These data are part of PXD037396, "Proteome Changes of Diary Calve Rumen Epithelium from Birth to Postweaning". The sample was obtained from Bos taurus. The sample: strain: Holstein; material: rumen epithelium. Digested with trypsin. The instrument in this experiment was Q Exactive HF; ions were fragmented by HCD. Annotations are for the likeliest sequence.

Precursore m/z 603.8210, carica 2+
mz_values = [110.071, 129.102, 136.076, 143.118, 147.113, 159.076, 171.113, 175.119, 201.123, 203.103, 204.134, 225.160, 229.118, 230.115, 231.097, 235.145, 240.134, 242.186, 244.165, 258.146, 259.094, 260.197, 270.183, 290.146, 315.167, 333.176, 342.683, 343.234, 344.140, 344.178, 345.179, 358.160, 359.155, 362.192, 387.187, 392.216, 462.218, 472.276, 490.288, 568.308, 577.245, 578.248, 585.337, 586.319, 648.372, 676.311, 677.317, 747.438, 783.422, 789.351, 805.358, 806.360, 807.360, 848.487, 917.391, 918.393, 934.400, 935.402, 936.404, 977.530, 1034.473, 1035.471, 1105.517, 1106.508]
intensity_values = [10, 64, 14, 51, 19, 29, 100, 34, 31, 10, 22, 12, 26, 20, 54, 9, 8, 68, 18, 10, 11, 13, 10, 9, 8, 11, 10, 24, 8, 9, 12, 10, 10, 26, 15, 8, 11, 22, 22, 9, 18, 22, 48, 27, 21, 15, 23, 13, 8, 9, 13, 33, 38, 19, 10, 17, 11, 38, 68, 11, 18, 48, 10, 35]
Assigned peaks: {"129.10": "y1-H2O", "159.08": "b2", "648.37": "y5", "230.12": "b3", "848.49": "y7", "147.11": "y1", "244.17": "y2", "747.44": "y6", "977.53": "y8", "359.16": "b4"}
First choice: TGAETVFEKPK - good, 90%
Elemental formula: C54H87N13O18; Mass error: -1.5 ppm; Matched intensity: 16%; Protein's organism: Bos taurus; Observed mass: 1205.627 Da; Order taken from the database: T1-G2, F7-K9